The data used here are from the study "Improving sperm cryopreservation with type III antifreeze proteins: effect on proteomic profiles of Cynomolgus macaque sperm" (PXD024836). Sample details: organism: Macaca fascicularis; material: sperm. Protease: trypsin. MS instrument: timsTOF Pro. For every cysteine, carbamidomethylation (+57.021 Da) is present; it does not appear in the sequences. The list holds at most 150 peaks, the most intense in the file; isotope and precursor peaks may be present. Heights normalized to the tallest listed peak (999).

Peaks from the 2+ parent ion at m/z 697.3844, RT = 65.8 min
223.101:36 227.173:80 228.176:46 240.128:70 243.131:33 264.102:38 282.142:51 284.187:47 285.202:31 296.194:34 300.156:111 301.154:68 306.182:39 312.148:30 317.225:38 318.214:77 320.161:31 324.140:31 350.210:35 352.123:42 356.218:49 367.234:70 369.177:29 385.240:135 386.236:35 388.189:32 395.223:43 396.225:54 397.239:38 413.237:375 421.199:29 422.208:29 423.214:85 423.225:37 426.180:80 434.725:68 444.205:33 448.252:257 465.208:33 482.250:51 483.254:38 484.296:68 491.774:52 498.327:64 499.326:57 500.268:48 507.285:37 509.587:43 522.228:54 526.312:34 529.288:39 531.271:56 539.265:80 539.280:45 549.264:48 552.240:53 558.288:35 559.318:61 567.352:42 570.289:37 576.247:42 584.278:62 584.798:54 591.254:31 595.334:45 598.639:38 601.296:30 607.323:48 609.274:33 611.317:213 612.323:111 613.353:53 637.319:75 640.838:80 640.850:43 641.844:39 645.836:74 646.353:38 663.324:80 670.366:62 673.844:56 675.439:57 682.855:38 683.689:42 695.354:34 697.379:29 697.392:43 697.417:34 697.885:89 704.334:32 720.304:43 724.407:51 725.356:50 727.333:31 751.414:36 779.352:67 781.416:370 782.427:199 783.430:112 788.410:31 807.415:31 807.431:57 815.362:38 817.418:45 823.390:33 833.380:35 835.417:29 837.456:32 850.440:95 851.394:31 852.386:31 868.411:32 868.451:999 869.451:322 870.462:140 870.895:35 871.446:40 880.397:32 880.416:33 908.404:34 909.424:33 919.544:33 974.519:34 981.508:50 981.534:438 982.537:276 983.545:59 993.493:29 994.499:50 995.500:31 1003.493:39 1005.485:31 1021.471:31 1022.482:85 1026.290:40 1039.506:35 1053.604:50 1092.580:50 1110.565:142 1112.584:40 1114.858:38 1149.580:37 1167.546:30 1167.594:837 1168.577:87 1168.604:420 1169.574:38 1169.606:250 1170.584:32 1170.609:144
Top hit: LLGELSGLYMGLK
Estimated probability: 99%
Chemical formula: C64H108N14O18S
Bond coverage: 10 of 12
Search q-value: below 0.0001
Annotated peaks: 227.173 = b2, 243.131 = int(EL), 317.225 = y3, 385.240 = a4, 395.223 = b4-H2O, 413.237 = b4, 434.725 = y8++, 448.252 = y4, 465.208 = int(GLYM), 498.327 = a5, 526.312 = b5, 595.334 = b6-H2O, 611.317 = y5, 612.323 = y5 isotope, 613.353 = b6, 640.850 = y12++, 670.366 = b7, 724.407 = y6, 781.416 = y7, 850.440 = y8-H2O, 868.451 = y8, 869.451 = y8 isotope, 870.462 = y8 2nd isotope, 981.534 = y9, 982.537 = y9 isotope, 983.545 = y9 2nd isotope, 1092.580 = y10-H2O, 1110.565 = y10, 1149.580 = y11-H2O, 1167.594 = y11, 1168.604 = y11 isotope, 1169.606 = y11 2nd isotope, 1170.609 = y11 3rd isotope